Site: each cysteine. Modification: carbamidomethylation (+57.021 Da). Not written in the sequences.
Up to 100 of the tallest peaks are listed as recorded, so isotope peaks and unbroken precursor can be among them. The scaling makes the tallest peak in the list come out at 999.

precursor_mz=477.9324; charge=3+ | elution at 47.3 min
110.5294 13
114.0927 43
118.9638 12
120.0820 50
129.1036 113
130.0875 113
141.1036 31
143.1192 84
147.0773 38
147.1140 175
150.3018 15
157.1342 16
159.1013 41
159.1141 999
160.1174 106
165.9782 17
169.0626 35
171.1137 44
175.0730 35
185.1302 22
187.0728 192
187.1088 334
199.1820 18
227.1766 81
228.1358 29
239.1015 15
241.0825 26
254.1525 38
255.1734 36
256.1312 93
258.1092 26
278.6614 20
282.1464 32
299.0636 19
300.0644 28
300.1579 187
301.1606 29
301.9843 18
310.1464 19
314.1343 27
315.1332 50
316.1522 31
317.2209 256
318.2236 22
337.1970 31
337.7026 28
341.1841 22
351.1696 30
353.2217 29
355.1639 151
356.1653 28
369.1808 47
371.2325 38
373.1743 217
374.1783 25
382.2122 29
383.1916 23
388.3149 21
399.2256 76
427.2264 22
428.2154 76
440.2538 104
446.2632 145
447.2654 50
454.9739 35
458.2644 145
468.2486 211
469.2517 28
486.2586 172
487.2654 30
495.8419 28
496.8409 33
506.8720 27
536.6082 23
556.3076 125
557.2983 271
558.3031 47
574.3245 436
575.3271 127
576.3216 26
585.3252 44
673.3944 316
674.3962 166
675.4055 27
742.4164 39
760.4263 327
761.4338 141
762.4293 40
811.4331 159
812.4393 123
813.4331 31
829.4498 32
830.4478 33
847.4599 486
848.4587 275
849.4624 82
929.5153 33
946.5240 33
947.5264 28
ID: SVEGLVSSVQEGIK (prob. 99%)
Modifications: none | Formula: C61H106N16O23 | Matched intensity: 81% | Bonds covered: 11 of 13 | From protein: Amidophosphoribosyltransferase (PPAT, Q06203) | Location: 461-474 | Measured neutral mass: 1430.775 Da | Residues whose order the peaks leave open: S1-V2, G12-I13
Matched peaks:
mz,ion
129.1036,y1-H2O
130.0875,y1-NH3
143.1192,internal GL-CO
147.0773,internal SS-CO
147.1140,y1
159.1141,y3++
169.0626,internal EG-H2O
171.1137,internal GL
175.0730,internal SS
187.0728,internal EG
187.1088,b2
228.1358,internal VQ
258.1092,internal QE
278.6614,y5-H2O++
282.1464,internal EGL-H2O
300.1579,internal EGL
301.1606,internal EGL isotope
315.1332,internal QEG
316.1522,b3
317.2209,y3
318.2236,y3 isotope
337.1970,y6++
355.1639,b4-H2O
356.1653,b4-H2O isotope
373.1743,b4
374.1783,b4 isotope
399.2256,internal VEGL
428.2154,internal QEGI
446.2632,y4
447.2654,y4 isotope
458.2644,a5
468.2486,b5-H2O
469.2517,b5-H2O isotope
486.2586,b5
487.2654,b5 isotope
556.3076,y5-H2O
557.2983,y5-NH3
558.3031,y5-NH3 isotope
574.3245,y5
575.3271,y5 isotope
585.3252,b6
673.3944,y6
674.3962,y6 isotope
675.4055,y6 2nd isotope
742.4164,y7-H2O
760.4263,y7
761.4338,y7 isotope
829.4498,y8-H2O
830.4478,y8-H2O isotope
847.4599,y8
848.4587,y8 isotope
849.4624,y8 2nd isotope
946.5240,y9
947.5264,y9 isotope

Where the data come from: Source organism: Homo sapiens. Fragmentation used: HCD.